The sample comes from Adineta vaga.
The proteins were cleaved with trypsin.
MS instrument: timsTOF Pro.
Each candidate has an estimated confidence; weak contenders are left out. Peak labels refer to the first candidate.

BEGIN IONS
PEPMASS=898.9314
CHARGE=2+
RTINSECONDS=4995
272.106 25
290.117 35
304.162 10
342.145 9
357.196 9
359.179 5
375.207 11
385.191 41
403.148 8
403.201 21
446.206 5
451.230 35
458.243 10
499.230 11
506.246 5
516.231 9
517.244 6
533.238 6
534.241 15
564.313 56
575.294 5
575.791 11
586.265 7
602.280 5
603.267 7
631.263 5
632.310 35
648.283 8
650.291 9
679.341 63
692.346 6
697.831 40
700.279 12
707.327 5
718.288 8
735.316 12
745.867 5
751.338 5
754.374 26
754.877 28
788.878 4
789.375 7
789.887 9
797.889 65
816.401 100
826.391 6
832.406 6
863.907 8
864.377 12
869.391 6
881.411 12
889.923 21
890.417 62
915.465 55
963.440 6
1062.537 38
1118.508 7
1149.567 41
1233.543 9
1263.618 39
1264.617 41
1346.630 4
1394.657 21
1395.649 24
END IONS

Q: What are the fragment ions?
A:
y2 +ER 304.162
y3 +F 451.230
y4 +I 564.313
y5 +D 679.341
y6 +H 816.401
y7 +V 915.465
y7^2 458.243
y8 +F 1062.537
y9 +S 1149.567
y9^2 575.294
y10 +N 1263.618
y10^2 632.310
y11 +M 1394.657
y11^2 697.831
y12^2 +I 754.374
y13^2 +S 797.889
b3 +AMS 290.117
b4 +I 403.201
b5 +M 534.241
b6 +N 648.283
b7 +S 735.316
b10 +FVH 1118.508
b11 +D 1233.543
b12 +I 1346.630
y12-NH3^2 745.867
y13-H2O^2 788.878
y13-NH3^2 789.375
b3-H2O 272.106
b4-H2O 385.191
b5-H2O 516.231
b6-NH3 631.263
b7-NH3 718.288
b8-H2O 864.377
b9-H2O 963.440
a4 375.207
a5 506.246
a7 707.327
precursor-H2O^2 889.923
precursor-NH3^2 890.417
internal SIMN 446.206
internal FVHD 499.230
y12^2 isotope 754.877
y10 isotope 1264.617
y11 isotope 1395.649

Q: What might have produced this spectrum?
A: AMSIMNSFVHDIFER
Estimated probability: 0.99
Runners-up: n/a

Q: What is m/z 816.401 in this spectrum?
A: For m/z 816.401, the assignment is y6: the last 6 residues (HDIFER), charge 1+.

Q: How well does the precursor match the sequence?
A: That is an error of +5.4 ppm, since the calculated m/z is 898.9266.